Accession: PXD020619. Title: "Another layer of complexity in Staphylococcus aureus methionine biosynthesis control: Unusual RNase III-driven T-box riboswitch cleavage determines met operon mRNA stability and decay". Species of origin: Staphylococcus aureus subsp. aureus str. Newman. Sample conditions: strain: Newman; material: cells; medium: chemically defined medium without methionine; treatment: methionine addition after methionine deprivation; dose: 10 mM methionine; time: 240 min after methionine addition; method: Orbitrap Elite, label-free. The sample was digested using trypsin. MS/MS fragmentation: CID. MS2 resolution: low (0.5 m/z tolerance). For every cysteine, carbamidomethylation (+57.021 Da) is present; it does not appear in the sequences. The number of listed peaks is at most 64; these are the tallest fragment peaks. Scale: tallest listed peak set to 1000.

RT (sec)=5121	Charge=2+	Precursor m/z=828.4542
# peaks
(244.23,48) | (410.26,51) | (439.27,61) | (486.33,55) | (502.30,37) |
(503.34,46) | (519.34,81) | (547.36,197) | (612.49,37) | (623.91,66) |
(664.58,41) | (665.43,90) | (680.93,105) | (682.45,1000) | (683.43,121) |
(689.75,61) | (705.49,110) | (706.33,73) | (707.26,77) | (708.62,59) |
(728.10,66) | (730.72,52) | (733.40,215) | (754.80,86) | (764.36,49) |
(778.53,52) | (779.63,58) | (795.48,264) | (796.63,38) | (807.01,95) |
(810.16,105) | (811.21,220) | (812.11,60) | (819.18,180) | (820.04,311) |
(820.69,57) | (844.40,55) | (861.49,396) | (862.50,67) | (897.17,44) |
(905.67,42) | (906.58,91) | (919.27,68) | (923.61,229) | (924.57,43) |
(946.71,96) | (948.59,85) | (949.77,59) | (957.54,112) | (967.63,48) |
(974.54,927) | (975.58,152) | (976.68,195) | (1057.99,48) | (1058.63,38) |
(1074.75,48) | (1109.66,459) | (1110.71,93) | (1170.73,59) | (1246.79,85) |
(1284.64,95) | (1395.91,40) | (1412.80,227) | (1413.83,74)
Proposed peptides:
1. (+26)-LGVNHWQIPVNQPK, 0.85
Matched intensity: 69%; Bonds covered: 9 of 13; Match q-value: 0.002; Observed mass: 1654.894 Da; Stretches of unproven order: L1-V3, P9-V10, P13-K14
Ions assigned:
244.23,y(2)
410.26,b(4)
486.33,y(4)
519.34,a(5)
547.36,b(5)
623.91,y(10)(2+)
665.43,y(6)-17
680.93,y(11)(2+)
682.45,y(6)
683.43,y(6)+i
705.49,a(6)
733.40,b(6)
778.53,y(7)-17
795.48,y(7)
796.63,y(7)+i
844.40,b(7)-17
861.49,b(7)
862.50,b(7)+i
906.58,y(8)-17
923.61,y(8)
924.57,y(8)+i
957.54,b(8)-17
974.54,b(8)
975.58,b(8)+i
1109.66,y(9)
1110.71,y(9)+i
1170.73,b(10)
1246.79,y(10)
1284.64,b(11)
1395.91,b(12)-17
1412.80,b(12)
1413.83,b(12)+i